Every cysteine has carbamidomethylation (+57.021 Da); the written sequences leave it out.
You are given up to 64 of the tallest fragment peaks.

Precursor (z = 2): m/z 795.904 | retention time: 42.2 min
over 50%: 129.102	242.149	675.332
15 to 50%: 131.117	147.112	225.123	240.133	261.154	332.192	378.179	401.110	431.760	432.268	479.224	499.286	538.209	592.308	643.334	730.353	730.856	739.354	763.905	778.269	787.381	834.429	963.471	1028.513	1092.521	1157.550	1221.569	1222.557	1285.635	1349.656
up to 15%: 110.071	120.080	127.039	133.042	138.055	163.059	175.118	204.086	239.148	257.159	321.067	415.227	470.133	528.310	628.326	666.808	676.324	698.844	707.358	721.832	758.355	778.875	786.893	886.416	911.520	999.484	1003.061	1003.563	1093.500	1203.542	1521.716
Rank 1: IQKEEEEILM[Oxidation]ANK - 99%
Calculated mass: 1589.7971 Da
Explained intensity: 62%
Bond coverage: 12 of 12
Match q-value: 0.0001
Protein match: Angiomotin (AMOT, Q4VCS5)
Position in protein: 727-739
Observed mass: 1589.793 Da
Stretches of unproven order: none
Peak identities: 129.102 (y1-H2O), 147.112 (y1), 225.123 (b2-NH3), 242.149 (b2), 257.159 (internal QK), 261.154 (y2), 332.192 (y3), 415.227 (y4-CH4SO), 479.224 (y4), 499.286 (b4), 528.310 (y5-CH4SO), 592.308 (y5), 628.326 (b5), 643.334 (y11-CH4SO 2+), 666.808 (y11-NH3 2+), 675.332 (y11 2+), 707.358 (y12-CH4SO 2+), 730.353 (y12-H2O 2+), 730.856 (y12-NH3 2+), 739.354 (y12 2+), 763.905 (precursor-CH4SO 2+), 786.893 (precursor-H2O 2+), 787.381 (precursor-NH3 2+), 834.429 (y7), 886.416 (b7), 963.471 (y8), 999.484 (b8), 1092.521 (y9), 1203.542 (y10-H2O), 1221.569 (y10), 1349.656 (y11)

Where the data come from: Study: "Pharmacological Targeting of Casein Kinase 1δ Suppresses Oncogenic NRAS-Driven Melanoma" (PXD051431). Species sampled: Homo sapiens. The study asks how oncogenic NRAS Q61 mutants are stabilised in melanoma and identifies CK1δ and the deubiquitinase USP46 as regulators. Tandem affinity purification coupled to mass spectrometry was used to find interactors of FLAG-S-tagged NRAS Q61R and USP46, compared with an empty vector control, in melanoma cells. Recorded for this sample: material: cells; treatment: bait: FLAG-S-USP46; extract: tandem affinity purification (anti-FLAG then S-protein). Proteins were cut into peptides with trypsin. MS/MS on Q Exactive, fragmentation by HCD.